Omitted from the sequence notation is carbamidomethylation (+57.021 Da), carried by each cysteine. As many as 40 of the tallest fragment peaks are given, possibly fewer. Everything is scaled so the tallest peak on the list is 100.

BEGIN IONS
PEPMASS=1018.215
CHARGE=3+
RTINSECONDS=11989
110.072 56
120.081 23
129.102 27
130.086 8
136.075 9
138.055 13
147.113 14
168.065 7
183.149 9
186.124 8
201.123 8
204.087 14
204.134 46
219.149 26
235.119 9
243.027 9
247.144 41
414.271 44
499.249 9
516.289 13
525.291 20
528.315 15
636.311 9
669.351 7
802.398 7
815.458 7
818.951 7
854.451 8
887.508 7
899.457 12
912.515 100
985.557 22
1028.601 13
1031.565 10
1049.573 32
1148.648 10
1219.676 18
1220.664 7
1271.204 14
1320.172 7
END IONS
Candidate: VFIDQNLS[+79.9663]PGKGVVSLVAVHPSTVNPLGK, confident
Modified residues: phosphorylation on S8
Theoretical neutral mass: 3051.6158 Da
Bond coverage: 12 of 28
Protein match: Transcription factor Dp-1 (TFDP1, Q14186)
Position in protein: 16-44
Taxon: Homo sapiens
Precursor neutral mass: 3051.623 Da
Residues the ladder does not order: V1-F2, I3-S8, P9-K11, G12-V17, S22-V24, P26-L27
Peak assignments: [(110.072, "immonium H"), (120.081, "immonium F"), (129.102, "y1-H2O"), (130.086, "y1-NH3"), (147.113, "y1"), (186.124, "y2-H2O"), (201.123, "internal SL"), (204.134, "y2"), (219.149, "a2"), (235.119, "internal HP"), (247.144, "b2"), (414.271, "y4"), (499.249, "internal PSTVN"), (516.289, "y10-H2O++"), (525.291, "y10++"), (528.315, "y5"), (802.398, "b15-H2O++"), (815.458, "y8"), (818.951, "b16-H3PO4++"), (887.508, "y18++"), (899.457, "b8-H3PO4"), (912.515, "y9"), (985.557, "prec-H3PO4+++"), (1028.601, "y21++"), (1031.565, "y10-H2O"), (1049.573, "y10"), (1148.648, "y11"), (1219.676, "y12"), (1271.204, "b25-H3PO4++"), (1320.172, "b25++")]

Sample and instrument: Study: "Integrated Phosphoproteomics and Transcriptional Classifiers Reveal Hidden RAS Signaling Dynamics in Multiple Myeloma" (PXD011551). The biological source of the sample is Homo sapiens. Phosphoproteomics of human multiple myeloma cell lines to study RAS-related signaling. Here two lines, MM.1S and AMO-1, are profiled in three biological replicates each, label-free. Sample conditions: health: multiple myeloma; strain: AMO-1; extract: phosphopeptide enrichment (Fe3+-IMAC). Proteolysis was carried out with trypsin. The measurements used Q Exactive Plus as the mass spectrometer and HCD for fragmentation.